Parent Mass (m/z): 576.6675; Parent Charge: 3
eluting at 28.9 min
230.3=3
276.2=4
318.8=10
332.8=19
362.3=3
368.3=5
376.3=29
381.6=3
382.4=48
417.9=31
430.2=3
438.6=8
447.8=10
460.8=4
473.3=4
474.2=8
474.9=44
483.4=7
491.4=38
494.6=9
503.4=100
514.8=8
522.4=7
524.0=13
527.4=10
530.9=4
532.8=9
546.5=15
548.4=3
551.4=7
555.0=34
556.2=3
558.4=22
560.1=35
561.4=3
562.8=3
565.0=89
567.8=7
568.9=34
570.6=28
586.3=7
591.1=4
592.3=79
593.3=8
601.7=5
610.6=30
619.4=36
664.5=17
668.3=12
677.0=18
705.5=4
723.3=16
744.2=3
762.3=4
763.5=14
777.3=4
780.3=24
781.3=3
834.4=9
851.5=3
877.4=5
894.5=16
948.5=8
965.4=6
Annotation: 376.3 y1, 491.4 y2, 592.3 y3, 723.3 y4, 362.3 y4(2+), 780.3 y5, 894.5 y6, 447.8 y6(2+), 965.4 y7, 483.4 y7(2+), 532.8 y8(2+), 551.4 b3, 276.2 b3(2+), 664.5 b4, 332.8 b4(2+), 763.5 b5, 382.4 b5(2+), 834.4 b6, 417.9 b6(2+), 474.9 b7(2+), 503.4 b8(2+), 568.9 b9(2+), 619.4 b10(2+), 677.0 b11(2+), 473.3 y2-H2O, 877.4 y6-NH3, 610.6 b10-H2O(2+), 668.3 b11-NH3(2+) or b11-H2O(2+), 593.3 y3+i, 781.3 y5+i
Rank 1: (+229.16)-AHLIVANGMTDK(+229.16)
Chance of being right: 99%
Monoisotopic mass: 1726.9806 Da; Mass error: +0.1 ppm; Share of listed intensity explained: 64%; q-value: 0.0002; Protein match: Very long chain fatty acid elongase 2 (Elovl2, Q9JLJ4); Precursor neutral mass: 1726.981 Da

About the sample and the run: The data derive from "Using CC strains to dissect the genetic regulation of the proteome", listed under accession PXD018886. Sample organism: Mus musculus. The peptides come from proteins digested with trypsin. The peptide ions were fragmented by CID; the mass spectrometer was Orbitrap Fusion Lumos. Fragments were measured at unit resolution, so match them within 0.5 m/z.